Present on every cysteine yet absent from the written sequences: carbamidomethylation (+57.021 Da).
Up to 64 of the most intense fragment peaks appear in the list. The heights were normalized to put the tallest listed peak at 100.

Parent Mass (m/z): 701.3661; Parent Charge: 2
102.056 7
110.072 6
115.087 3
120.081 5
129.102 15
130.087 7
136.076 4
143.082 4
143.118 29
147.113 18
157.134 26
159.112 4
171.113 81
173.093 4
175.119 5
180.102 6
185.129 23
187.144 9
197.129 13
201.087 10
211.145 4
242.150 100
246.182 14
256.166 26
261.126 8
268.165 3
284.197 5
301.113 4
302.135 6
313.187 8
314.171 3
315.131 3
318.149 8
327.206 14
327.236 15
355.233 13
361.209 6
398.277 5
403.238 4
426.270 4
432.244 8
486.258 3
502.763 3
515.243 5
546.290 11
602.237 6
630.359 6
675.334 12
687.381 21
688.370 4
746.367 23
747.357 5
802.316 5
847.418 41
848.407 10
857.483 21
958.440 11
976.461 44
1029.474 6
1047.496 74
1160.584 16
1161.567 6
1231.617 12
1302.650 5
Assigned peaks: y1 147.11 | y2 246.18 | y3 361.21 | y4 432.24 | y5 546.29 | y6 675.33 | y7 746.37 | y8 847.42 | y9 976.46 | y10 1047.50 | y11 1160.58 | y12 1231.62 | y13 1302.65 | b2 171.11 | b3 242.15 | b4 355.23 | b5 426.27 | y1-H2O 129.10 | y1-NH3 130.09 | y9-H2O 958.44 | y10-H2O 1029.47 | y10-H2O++ 515.24 | a2 143.12 | a5 398.28 | internal AA-CO 115.09 | internal AA 143.08 | internal AL-CO 157.13 | internal TA 173.09 | internal AL 185.13 | internal AE 201.09 | internal AAL 256.17 | internal NAD 301.11 | internal AET 302.14 | internal LAE 314.17 | internal AEN 315.13 | imm E 102.06
Likeliest peptide: VAALAETAENADVK, near certain, 99%
Modifications: none; Chemical formula: C59H100N16O23; Calculated monoisotopic mass: 1400.7147 Da; Error: +2.1 ppm; Share of listed intensity explained: 76%; Protein's organism: Anaerostipes caccae; Measured neutral mass: 1400.718 Da

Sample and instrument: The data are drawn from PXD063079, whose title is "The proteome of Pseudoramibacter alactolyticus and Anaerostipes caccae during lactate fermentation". The study covers Anaerostipes caccae and Pseudoramibacter alactolyticus. Proteomics of the chain-elongating bacteria Pseudoramibacter alactolyticus and Anaerostipes caccae grown on lactate with added acetate. For P. alactolyticus, the effect of leaving out acetate on the soluble proteome was also tested by comparing cultures grown on lactate with and without acetate. Proteolysis: trypsin. Acquisition: HCD on Q Exactive.